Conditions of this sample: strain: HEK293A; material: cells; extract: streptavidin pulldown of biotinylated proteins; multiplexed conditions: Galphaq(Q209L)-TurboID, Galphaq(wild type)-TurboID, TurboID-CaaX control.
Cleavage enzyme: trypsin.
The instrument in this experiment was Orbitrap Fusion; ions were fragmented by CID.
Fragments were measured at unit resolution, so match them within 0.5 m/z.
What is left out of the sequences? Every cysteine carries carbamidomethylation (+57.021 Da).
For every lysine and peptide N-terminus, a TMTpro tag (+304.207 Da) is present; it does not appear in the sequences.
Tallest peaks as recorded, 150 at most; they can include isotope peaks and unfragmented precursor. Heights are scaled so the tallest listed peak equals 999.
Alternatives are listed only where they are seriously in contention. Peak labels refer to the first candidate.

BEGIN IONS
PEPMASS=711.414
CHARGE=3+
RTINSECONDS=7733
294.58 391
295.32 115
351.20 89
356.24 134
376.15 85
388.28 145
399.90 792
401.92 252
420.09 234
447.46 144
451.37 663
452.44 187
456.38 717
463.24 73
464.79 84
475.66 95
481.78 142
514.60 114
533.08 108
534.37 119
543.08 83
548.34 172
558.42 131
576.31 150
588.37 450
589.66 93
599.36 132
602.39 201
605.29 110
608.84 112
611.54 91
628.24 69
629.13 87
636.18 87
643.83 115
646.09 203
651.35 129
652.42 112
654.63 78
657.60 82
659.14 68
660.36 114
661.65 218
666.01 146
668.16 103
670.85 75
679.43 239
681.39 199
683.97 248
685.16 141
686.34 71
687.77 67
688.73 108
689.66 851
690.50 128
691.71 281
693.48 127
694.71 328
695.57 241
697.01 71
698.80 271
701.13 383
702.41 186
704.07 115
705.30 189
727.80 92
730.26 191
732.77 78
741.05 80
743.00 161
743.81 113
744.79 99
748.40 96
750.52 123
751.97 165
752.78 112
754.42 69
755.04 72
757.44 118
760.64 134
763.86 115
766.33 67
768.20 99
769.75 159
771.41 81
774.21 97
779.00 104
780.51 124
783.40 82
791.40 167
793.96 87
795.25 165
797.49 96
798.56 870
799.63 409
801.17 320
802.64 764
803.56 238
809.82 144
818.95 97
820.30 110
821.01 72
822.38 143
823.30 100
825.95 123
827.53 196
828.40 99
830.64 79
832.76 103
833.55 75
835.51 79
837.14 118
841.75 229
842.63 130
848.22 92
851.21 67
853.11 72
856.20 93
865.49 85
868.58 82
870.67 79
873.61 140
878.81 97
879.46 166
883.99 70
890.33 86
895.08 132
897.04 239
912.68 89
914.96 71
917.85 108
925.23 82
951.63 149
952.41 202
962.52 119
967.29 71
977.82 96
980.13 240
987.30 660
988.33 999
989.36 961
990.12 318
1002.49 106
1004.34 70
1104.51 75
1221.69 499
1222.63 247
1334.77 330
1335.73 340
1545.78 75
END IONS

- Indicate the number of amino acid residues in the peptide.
  It has 14 residues.

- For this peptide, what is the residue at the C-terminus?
  Lysine, i.e. K.

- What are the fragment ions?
  451.37 -> y1 +K; 588.37 -> y2 +H; 798.56 -> y4 +PL; 399.90 -> y4^2+; 456.38 -> y5^2+ +L; 666.01 -> y9^2+; 779.00 -> y11^2+ +LL; 835.51 -> y12^2+ +L; 463.24 -> b2 +AS; 576.31 -> b3 +L; 802.64 -> b5 +LL; 962.52 -> b6 +C; 1221.69 -> b9 +GSD; 611.54 -> b9^2+; 1334.77 -> b10 +L; 668.16 -> b10^2+; 841.75 -> b13^2+ +PLH; 780.51 -> y4-H2O; 558.42 -> b3-H2O; 659.14 -> b10-H2O^2+; 452.44 -> y1 13C; 799.63 -> y4 13C; 803.56 -> b5 13C; 1222.63 -> b9 13C; 1335.73 -> b10 13C

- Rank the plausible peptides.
  ASLLLCGSDLPLHK
Match probability: 0.99

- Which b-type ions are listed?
  b2, b3, b5, b6, b9, b10 and b13.